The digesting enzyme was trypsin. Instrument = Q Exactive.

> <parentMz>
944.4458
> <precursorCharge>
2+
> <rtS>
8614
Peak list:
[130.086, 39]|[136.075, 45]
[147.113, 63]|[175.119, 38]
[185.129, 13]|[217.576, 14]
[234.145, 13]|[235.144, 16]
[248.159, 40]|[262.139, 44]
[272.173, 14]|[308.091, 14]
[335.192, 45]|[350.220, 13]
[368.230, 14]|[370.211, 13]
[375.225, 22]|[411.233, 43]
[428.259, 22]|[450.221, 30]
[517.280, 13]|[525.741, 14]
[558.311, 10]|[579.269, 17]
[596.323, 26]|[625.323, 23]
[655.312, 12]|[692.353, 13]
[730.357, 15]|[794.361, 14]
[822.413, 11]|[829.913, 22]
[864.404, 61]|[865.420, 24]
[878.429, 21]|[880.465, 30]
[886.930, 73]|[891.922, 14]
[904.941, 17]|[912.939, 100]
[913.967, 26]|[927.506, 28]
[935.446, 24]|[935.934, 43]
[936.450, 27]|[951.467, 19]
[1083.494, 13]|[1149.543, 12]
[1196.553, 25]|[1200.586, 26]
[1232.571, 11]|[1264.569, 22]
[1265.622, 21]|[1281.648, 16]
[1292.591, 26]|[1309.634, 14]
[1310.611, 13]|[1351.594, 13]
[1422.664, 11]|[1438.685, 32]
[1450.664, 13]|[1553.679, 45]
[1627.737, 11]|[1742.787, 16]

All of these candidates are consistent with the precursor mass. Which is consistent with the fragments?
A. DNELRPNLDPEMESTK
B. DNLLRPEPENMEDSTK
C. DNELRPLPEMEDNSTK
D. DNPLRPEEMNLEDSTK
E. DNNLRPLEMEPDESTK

The answer is DNPLRPEEMNLEDSTK, option D. Counting the matched b and y ions gives 6 for A, 11 for B, 6 for C, 17 for D and 9 for E.

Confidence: near certain, 99%
Matched peaks:
130.09 → y1-NH3
147.11 → y1
248.16 → y2
335.19 → y3
450.22 → y4
579.27 → y5
596.32 → b5
655.31 → b11^2
692.35 → y6
822.41 → b7
829.91 → y14^2
878.43 → y15-NH3^2
886.93 → y15^2
935.45 → parent-H2O^2
935.93 → parent-NH3^2
951.47 → b8
1196.55 → b10
1292.59 → y11
1309.63 → b11
1438.69 → b12
1553.68 → b13